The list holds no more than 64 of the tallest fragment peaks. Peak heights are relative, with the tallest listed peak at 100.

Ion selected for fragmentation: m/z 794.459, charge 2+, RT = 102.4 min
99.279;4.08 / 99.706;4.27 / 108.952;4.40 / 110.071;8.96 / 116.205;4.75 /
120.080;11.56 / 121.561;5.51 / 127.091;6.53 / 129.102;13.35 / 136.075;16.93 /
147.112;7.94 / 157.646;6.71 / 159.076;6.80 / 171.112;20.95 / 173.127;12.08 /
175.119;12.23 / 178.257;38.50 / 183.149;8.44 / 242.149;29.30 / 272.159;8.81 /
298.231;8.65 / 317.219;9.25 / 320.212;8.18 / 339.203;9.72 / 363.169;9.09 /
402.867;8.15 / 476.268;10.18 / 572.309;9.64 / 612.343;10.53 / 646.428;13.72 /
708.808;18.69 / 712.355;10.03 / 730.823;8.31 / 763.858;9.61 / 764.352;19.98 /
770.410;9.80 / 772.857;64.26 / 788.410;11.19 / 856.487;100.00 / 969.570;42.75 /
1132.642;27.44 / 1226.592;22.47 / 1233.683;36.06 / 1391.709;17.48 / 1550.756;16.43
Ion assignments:
  175.119 y1
  856.487 y7
  969.570 y8
  1132.642 y9
  1233.683 y10
  171.112 b2
  242.149 b3
  136.075 imm. Y
Potential peptides:
1. VAALTYLPTELIQR - 99%
Modifications: none
Elemental formula: C73H122N18O21
Monoisotopic mass: 1586.9032 Da
Intensity explained: 38%
Cleavages seen: 7 of 13
Observed mass: 1586.903 Da
Residues the ladder does not order: V1-A2, P8-Q13

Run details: Sample conditions: organism: Saccharomyces cerevisiae. Enzymatic digestion was performed using trypsin. Note that fragmentation was by HCD.